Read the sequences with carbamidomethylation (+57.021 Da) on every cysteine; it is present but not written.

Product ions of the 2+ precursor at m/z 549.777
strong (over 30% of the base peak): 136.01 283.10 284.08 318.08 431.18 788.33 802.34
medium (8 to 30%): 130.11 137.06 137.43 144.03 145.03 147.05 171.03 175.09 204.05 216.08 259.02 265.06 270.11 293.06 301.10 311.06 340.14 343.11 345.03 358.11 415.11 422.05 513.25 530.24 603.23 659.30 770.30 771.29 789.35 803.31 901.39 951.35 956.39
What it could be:
- FYEEVLNGK - 0.99
Modified residues: none
Molecular formula: C51H75N11O16
Explained intensity: 61%
Protein match: Chromosome segregation ATPase-like protein (Tery_1351, Q116B0)
Position in protein: 117-125
Peaks accounted for: y1-NH3 at 130.11, immonium Y at 136.01, y1 at 147.05, y2 at 204.05, y4++ at 216.08, a2 at 283.10, b2-H2O at 293.06, y3-NH3 at 301.10, b2 at 311.06, y3 at 318.08, b3-H2O at 422.05, y4 at 431.18, y5-NH3 at 513.25, y5 at 530.24, y6 at 659.30, y7-H2O at 770.30, y7-NH3 at 771.29, y7 at 788.33, y7 13C at 789.35, y8 at 951.35

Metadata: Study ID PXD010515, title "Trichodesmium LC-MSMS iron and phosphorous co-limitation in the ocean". Source organism: Trichodesmium erythraeum IMS101. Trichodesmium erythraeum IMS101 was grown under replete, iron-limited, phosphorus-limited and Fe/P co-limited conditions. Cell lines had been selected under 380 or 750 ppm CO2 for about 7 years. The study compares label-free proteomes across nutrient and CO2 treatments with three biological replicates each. Sample conditions: strain: IMS101. Cleavage enzyme: trypsin. Run on Orbitrap Fusion. Low-resolution MS/MS; allow 0.5 m/z on fragment masses.